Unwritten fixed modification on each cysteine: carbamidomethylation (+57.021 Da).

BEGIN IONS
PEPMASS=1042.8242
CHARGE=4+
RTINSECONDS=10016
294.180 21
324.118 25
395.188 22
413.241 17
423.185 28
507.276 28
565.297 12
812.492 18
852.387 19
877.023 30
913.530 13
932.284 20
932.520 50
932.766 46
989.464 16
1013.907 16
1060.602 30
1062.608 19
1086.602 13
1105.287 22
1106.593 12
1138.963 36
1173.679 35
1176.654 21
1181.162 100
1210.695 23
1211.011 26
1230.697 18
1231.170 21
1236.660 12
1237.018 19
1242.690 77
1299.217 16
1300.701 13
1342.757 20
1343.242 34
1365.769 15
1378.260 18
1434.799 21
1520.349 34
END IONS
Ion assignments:
507.276: y5
852.387: y8
989.464: y9
1181.162: y22^2
1230.697: y23^2
1299.217: y24^2
1342.757: y25^2
1378.260: y26^2
1434.799: y27^2
1062.608: y30^3
1105.287: y32^3
1138.963: y33^3
1176.654: y34^3
1242.690: y36^3
413.241: internal PTLT
First choice: QVDVPTLTGAFGILASHVPTLQVLRPGLVVVHTEDGTTTK selected as M+1
Confidence in the match: 0.80
Next best: Q(deam)VDVPTLTGAFGILASHVPTLQVLRPGLVVVHTEDGTTTK (confidence 0.05)
Taxon: Mus musculus
Precursor neutral mass: 4167.268 Da (M+1 peak)

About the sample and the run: Sample organism: Mus musculus. Sample conditions: genotype: wild type. Protease: trypsin. Spectra were acquired by HCD fragmentation; the instrument was Q Exactive Plus.